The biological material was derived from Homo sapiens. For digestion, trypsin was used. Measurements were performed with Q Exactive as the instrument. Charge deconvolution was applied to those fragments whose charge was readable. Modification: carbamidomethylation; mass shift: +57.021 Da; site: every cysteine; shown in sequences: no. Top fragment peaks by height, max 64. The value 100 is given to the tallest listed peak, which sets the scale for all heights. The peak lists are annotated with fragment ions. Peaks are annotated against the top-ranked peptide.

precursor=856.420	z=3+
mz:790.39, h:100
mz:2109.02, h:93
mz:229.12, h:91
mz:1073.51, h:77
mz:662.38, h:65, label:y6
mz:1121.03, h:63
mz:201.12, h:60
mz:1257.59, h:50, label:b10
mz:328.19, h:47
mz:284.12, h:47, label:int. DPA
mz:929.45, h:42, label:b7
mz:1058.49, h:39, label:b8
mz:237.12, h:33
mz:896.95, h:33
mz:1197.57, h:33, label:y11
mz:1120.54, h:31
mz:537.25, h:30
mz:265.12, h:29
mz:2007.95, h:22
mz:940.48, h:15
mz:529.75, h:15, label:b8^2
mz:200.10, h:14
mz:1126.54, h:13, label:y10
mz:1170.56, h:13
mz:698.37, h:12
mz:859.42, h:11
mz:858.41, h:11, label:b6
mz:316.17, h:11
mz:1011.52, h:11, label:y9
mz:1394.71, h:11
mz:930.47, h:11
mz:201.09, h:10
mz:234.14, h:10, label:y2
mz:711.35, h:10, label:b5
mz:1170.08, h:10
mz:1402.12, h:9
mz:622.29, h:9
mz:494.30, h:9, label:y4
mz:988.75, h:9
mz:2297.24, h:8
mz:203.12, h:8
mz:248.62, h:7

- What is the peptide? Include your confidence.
  VREYYFAEAQIADFSDPAFISK, 0.99

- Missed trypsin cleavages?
  Yes: after R2 (1 in all).

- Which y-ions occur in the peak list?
  y2, y4, y6, y9, y10 and y11.

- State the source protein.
  Heparin cofactor 2 (SERPIND1, P05546), residues 240 to 261.

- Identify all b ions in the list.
  b5, b6, b7, b8 and b10.